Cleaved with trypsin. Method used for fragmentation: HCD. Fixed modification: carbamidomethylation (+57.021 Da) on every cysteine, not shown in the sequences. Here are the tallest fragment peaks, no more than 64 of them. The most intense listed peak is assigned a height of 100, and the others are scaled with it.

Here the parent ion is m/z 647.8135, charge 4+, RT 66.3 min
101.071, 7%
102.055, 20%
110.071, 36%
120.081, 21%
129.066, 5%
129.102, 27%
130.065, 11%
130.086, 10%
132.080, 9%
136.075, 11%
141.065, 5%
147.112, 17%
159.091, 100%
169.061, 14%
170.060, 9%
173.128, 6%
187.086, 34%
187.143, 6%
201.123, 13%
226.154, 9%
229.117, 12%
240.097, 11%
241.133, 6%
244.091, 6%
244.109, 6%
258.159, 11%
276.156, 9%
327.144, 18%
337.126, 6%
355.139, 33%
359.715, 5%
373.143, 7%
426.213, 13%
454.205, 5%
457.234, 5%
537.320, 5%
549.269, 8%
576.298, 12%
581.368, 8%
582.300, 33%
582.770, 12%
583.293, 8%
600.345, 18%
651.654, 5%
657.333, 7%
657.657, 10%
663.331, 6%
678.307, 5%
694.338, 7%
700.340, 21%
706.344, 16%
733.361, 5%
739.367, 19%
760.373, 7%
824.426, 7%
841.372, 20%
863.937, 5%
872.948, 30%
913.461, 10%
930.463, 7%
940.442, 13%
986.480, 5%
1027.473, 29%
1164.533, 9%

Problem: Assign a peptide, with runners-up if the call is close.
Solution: EGWVEQDPKEILHSVYECIEK [almost certain]

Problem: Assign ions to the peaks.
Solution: 101.071 Q immonium | 102.055 a1 | 110.071 H immonium | 129.102 y1-18 | 130.086 y1-17 | 136.075 Y immonium | 147.112 y1 | 159.091 W immonium | 169.061 b2-18 | 201.123 internal VE-28 | 226.154 internal PK | 229.117 internal VE | 244.091 internal QD | 244.109 internal GW | 276.156 y2 | 355.139 b3-18 | 454.205 b4-18 | 549.269 y4 | 581.368 internal PKEIL | 582.300 y14^3 | 582.770 y9^2 | 583.293 b15^3 | 663.331 y16^3 | 678.307 y5 | 706.344 y17^3 | 739.367 y18^3 | 760.373 y12^2 | 824.426 y13^2 | 841.372 y6 | 863.937 y14-18^2 | 872.948 y14^2 | 930.463 y15^2 | 940.442 y7 | 1027.473 y8 | 1164.533 y9

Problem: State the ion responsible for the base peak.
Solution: The peak at m/z 159.091 is W immonium: the immonium ion of tryptophan.

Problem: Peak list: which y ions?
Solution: y1, y2, y4, y5, y6, y7, y8, y9, y12, y13, y14, y15, y16, y17 and y18.